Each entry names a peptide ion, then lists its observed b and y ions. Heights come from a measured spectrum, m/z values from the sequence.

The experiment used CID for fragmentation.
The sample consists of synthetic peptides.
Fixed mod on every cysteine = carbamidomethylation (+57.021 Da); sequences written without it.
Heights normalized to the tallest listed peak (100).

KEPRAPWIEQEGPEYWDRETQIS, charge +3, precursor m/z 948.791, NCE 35
489.780	7	b8++
511.299	5	b4+
554.301	12	b9++
582.336	5	b5+
618.330	7	b10++
679.389	2	b6+
682.852	41	b11++
711.362	22	b12++
712.328	15	y11++
733.384	24	y6+
740.839	5	y12++
759.889	5	b13++
805.360	2	y13++
824.410	32	b14++
848.411	20	y7+
865.468	24	b7+
905.942	39	b15++
933.911	2	y15++
978.552	32	b8+
990.453	5	y16++
998.981	12	b16++
1034.490	24	y8+
1056.495	32	b17++
1107.595	22	b9+
1134.545	10	b18++
1167.537	5	y19++
1197.553	20	y9+
1199.067	15	b19++
1235.653	7	b10+
1249.590	15	b20++
1294.114	93	y21++
1313.620	100	b21++
1358.635	15	y22++
1364.696	12	b11+
1421.717	7	b12+
1423.649	15	y11+
1480.670	20	y12+
1609.713	5	y13+

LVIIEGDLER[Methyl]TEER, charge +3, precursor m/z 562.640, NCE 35
213.160	7	b2+
304.162	1	y2+
326.244	3	b3+
439.328	1	b4+
473.751	3	y7++
624.297	14	y10++
680.839	24	y11++
737.381	100	y12++
786.915	2	y13++

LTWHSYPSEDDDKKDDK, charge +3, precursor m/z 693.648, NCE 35
215.139	2	b2+
262.140	31	y2+
317.182	6	y5++
374.695	7	y6++
377.167	5	y3+
401.218	1	b3+
432.209	9	y7++
443.216	1	b7++
489.722	7	y8++
505.262	6	y4+
538.277	14	b4+
551.254	1	b9++
554.244	12	y9++
597.760	3	y10++
608.767	4	b10++
625.309	9	b5+
633.357	8	y5+
646.286	31	y11++
666.281	4	b11++
723.794	2	b12++
727.818	9	y12++
748.384	4	y6+
771.334	58	y13++
787.842	2	b13++
788.373	16	b6+
839.863	54	y14++
851.889	7	b14++
863.411	5	y7+
885.425	2	b7+
909.402	100	b15++
932.903	32	y15++
966.916	58	b16++
972.457	5	b8+
978.437	8	y8+
983.427	4	y16++
1101.500	5	b9+
1107.480	2	y9+
1194.512	3	y10+
1216.527	5	b10+
1291.565	5	y11+
1331.554	4	b11+
1446.581	5	b12+
1541.660	1	y13+